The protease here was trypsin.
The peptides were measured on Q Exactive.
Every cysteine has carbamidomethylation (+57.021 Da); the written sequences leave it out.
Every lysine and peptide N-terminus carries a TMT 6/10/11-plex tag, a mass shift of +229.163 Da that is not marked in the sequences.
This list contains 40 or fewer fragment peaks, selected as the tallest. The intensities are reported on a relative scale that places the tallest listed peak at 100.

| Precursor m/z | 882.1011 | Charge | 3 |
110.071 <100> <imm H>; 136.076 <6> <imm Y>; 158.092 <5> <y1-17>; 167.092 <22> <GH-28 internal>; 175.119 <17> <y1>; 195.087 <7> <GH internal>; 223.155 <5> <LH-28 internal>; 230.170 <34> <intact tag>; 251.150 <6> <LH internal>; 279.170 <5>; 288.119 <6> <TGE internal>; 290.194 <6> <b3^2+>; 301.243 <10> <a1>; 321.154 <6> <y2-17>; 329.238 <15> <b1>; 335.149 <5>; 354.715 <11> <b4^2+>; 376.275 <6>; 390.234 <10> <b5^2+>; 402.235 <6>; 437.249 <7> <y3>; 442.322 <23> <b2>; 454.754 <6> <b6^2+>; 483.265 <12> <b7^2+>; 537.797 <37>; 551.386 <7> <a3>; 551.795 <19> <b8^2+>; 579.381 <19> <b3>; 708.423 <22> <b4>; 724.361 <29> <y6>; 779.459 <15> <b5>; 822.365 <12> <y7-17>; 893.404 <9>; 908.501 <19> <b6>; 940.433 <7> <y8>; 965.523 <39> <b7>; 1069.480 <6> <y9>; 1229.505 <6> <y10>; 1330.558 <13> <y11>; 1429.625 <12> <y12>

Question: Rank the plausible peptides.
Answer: VLHEAEGHIVTCETN[Deamidated]TGEVYR, near certain, 98%

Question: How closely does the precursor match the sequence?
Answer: With a calculated m/z of 882.1007, the error comes to +0.5 ppm.

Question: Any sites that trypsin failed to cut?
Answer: Count: 0.